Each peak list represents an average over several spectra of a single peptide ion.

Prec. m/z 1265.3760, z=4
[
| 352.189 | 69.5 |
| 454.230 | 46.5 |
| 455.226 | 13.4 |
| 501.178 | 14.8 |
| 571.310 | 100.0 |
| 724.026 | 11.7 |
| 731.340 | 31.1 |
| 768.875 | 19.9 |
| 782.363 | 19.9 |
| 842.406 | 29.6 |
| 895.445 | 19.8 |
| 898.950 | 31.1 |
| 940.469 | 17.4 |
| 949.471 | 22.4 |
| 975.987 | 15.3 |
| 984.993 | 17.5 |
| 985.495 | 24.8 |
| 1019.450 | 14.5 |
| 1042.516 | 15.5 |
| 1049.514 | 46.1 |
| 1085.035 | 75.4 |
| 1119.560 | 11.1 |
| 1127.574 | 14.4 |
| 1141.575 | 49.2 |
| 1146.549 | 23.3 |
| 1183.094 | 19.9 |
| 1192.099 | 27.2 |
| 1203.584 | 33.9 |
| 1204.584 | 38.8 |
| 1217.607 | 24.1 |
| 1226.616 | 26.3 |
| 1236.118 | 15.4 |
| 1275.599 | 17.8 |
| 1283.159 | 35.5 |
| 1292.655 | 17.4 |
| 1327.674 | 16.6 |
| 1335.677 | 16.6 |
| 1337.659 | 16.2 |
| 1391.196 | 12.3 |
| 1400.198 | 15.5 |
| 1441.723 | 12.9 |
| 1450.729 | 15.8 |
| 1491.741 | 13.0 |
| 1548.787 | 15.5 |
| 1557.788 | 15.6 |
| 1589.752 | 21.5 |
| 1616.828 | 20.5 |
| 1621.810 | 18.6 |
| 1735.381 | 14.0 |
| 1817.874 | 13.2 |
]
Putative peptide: LSAC[Carbamidomethyl]HNVLFTGHQAFLTAEALTSISQTTLQN[Deamidated]LSNLEKGETC[Carbamidomethyl]PNELV [85%]
Calculated monoisotopic mass: 5057.4750 Da
Fragment ions: 454.230: internal PNEL, 455.226: internal PNEL isotope, 501.178: internal C[Carbamidomethyl]PNE, 571.310: y5, 731.340: y6, 768.875: b14^2, 782.363: b7, 842.406: b15^2, 895.445: b8, 898.950: b16^2, 940.469: b17-H2O^2, 949.471: b17^2, 975.987: b18-H2O^2, 984.993: b18^2, 985.495: b18^2 isotope, 1042.516: b9, 1049.514: b19^2, 1085.035: b20^2, 1119.560: b31^3, 1141.575: b21^2, 1146.549: y10, 1183.094: b22-H2O^2, 1192.099: b22^2, 1226.616: b23-H2O^2, 1275.599: y11, 1283.159: b24-H2O^2, 1335.677: b25^2, 1391.196: b26-NH3^2, 1441.723: b27-NH3^2, 1491.741: b28-H2O^2, 1548.787: b29-NH3^2, 1589.752: y14, 1735.381: b32^2, 1817.874: y16

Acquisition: Source species: Escherichia coli. Fragmentation was carried out by HCD.